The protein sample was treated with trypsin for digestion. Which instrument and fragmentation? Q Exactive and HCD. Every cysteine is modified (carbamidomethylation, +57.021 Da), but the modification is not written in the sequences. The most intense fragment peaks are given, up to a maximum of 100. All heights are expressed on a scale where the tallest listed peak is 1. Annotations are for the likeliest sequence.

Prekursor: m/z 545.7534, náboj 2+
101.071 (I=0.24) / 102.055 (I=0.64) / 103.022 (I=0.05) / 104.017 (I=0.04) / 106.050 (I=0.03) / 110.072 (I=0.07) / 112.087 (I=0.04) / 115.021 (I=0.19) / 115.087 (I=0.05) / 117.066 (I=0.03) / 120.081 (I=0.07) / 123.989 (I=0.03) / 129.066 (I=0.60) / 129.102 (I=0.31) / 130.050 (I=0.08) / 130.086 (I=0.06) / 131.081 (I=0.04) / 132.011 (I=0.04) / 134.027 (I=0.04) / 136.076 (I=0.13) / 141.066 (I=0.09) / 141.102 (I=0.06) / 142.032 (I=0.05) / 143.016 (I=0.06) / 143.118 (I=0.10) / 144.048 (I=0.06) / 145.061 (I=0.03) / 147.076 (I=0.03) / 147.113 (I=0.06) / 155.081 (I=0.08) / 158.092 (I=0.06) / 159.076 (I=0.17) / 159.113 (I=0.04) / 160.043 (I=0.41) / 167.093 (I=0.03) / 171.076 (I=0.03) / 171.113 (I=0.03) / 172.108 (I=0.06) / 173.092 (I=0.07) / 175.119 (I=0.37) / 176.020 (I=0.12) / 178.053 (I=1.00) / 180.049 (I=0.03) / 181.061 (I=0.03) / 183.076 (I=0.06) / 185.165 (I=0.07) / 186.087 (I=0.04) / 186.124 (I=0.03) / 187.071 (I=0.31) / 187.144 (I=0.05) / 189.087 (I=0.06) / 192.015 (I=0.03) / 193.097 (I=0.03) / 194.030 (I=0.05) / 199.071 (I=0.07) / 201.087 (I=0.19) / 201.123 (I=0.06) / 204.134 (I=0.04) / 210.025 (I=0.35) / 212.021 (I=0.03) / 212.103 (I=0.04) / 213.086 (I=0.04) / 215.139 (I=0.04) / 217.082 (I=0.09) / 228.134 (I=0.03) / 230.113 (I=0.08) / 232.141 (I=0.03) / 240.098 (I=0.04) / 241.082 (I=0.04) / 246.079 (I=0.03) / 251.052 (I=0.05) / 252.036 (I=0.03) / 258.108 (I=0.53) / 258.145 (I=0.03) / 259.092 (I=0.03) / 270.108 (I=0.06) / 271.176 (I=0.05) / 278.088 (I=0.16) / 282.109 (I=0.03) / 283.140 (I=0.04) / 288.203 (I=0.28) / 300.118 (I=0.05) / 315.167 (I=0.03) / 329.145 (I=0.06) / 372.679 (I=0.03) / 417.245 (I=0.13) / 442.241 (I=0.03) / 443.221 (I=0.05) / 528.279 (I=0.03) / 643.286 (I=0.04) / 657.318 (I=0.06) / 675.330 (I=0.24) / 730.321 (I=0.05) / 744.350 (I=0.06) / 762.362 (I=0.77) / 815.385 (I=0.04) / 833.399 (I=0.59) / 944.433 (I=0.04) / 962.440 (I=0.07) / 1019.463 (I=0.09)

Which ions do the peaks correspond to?
* 175.119 = y1 +R
* 288.203 = y2 +L
* 417.245 = y3 +E
* 675.330 = y5 +EE
* 762.362 = y6 +S
* 833.399 = y7 +A
* 962.440 = y8 +E
* 1019.463 = y9 +G
* 129.066 = b2 +AG
* 258.108 = b3 +E
* 329.145 = b4 +A
* 158.092 = y1-NH3
* 271.176 = y2-NH3
* 528.279 = y4-H2O
* 657.318 = y5-H2O
* 744.350 = y6-H2O
* 372.679 = y6-H2O^2+
* 815.385 = y7-H2O
* 944.433 = y8-H2O
* 240.098 = b3-H2O
* 101.071 = a2
* 230.113 = a3
* 102.055 = immonium E
* 112.087 = immonium R-NH3

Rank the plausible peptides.
AGEASEEELR (almost certain, 99%)

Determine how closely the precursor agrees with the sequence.
The calculated m/z comes out at 545.7542, for an error of -1.5 ppm.

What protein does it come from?
60S ribosomal protein L13 (BOX15_Mlig018539g2, A0A267GDA5), residues 139 to 148; number of other genes with the same peptide: 3.

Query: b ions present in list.
b2, b3 and b4.

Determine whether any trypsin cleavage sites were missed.
There are none.